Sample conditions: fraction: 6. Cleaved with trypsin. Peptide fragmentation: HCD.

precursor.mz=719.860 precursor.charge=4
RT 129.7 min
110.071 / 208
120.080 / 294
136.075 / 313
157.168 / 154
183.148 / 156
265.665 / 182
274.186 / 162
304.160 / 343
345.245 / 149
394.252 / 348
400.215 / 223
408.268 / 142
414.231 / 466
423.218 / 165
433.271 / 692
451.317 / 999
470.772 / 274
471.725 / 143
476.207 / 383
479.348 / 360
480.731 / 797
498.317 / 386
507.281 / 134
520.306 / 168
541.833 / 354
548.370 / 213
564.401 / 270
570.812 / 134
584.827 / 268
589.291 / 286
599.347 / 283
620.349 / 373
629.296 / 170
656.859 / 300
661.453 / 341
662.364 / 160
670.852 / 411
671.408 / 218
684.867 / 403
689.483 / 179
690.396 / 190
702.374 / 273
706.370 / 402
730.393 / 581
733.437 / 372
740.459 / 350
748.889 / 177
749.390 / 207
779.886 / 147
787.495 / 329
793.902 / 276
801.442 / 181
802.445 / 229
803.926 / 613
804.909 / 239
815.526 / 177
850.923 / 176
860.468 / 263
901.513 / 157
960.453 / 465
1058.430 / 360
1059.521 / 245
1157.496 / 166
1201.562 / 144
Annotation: 451.317 -> y1+, 548.370 -> y2+, 498.317 -> y6++, 541.833 -> y7++, 599.347 -> y8++, 656.859 -> y9++, 730.393 -> y10++, 803.926 -> y11++, 860.468 -> y12++, 1201.562 -> y18++, 1058.430 -> b7+, 1157.496 -> b8+, 960.453 -> b7-H3PO4+, 1059.521 -> b8-H3PO4+, 120.080 -> immonium F
Peptide call: [TMTpro]-GIS[Phospho]EGDDVLFFDDSPPPRPK[TMTpro]
Confidence in the match: strong
PTMs: a TMTpro tag on the N-terminus, phosphorylation on S3 and a TMTpro tag on K20
Monoisotopic mass: 2875.4290 Da
Share of listed intensity explained: 30%
Bonds covered: 11 of 19
Observed mass: 2875.411 Da
Stretches of unproven order: G1-I2, S3-D7, P15-R18